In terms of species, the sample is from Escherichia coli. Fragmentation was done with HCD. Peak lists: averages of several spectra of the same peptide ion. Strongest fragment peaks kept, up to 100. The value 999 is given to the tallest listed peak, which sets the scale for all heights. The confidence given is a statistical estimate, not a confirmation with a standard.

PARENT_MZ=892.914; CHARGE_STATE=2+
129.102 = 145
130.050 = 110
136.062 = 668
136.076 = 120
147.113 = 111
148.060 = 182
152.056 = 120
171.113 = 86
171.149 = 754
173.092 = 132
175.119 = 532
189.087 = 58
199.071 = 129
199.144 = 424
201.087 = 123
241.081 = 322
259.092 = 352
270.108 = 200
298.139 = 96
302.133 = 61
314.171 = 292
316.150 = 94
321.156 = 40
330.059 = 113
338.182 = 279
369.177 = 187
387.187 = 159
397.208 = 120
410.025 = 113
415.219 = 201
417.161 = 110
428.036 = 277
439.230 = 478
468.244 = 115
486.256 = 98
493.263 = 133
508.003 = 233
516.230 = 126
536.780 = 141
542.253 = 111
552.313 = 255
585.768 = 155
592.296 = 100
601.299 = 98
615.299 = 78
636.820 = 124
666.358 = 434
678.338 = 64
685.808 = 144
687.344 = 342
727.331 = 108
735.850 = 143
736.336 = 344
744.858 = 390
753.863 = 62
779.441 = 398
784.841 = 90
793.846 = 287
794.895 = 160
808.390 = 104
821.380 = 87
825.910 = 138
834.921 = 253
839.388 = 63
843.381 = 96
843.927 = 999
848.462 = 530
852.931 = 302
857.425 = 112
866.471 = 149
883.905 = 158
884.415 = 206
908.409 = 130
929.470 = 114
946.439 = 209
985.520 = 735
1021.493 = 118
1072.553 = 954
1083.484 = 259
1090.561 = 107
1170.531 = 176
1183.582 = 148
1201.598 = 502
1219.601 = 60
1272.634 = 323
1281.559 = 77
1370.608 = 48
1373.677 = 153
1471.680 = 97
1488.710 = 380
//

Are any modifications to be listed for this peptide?
Yes, modified as follows: phosphorylation on S9.

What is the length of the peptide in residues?
Residue count: 15.

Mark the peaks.
m/z 175.119: y1
m/z 338.182: y2
m/z 439.230: y3
m/z 552.313: y4
m/z 666.358: y5
m/z 779.441: y6
m/z 946.439: y7
m/z 542.253: y8^2
m/z 1170.531: y9
m/z 585.768: y9^2
m/z 1370.608: y11
m/z 685.808: y11^2
m/z 736.336: y12^2
m/z 793.846: y13^2
m/z 843.381: y14^2
m/z 199.144: b2
m/z 314.171: b3
m/z 415.219: b4
m/z 486.256: b5
m/z 615.299: b6
m/z 839.388: b8
m/z 321.156: y2-NH3
m/z 848.462: y7-H3PO4
m/z 985.520: y8-H3PO4
m/z 493.263: y8-H3PO4^2
m/z 1072.553: y9-H3PO4
m/z 536.780: y9-H3PO4^2
m/z 1201.598: y10-H3PO4
m/z 1281.559: y10-H2O
m/z 601.299: y10-H3PO4^2
m/z 1272.634: y11-H3PO4
m/z 636.820: y11-H3PO4^2
m/z 1373.677: y12-H3PO4
m/z 687.344: y12-H3PO4^2
m/z 727.331: y12-H2O^2
m/z 1488.710: y13-H3PO4
m/z 744.858: y13-H3PO4^2
m/z 784.841: y13-H2O^2
m/z 397.208: b4-H2O
m/z 468.244: b5-H2O
m/z 821.380: b8-H2O
m/z 908.409: b9-H3PO4
m/z 1021.493: b10-H3PO4
m/z 171.149: a2
m/z 843.927: p-H3PO4^2
m/z 883.905: p-H2O^2
m/z 173.092: int(TA)
m/z 201.087: int(AE)
m/z 298.139: int(VDT-H2O)
m/z 302.133: int(TAE)
m/z 316.150: int(VDT)
m/z 387.187: int(VDTA)
m/z 417.161: int(DTAE)
m/z 136.076: immonium Y
m/z 884.415: p-H2O^2 M+1

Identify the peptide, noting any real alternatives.
VVDTAESHS(+79.97)LNLTYR
Conf.: secure

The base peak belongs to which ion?
Assignment for m/z 843.927: p-H3PO4^2, i.e. the whole peptide after loss of phosphoric acid.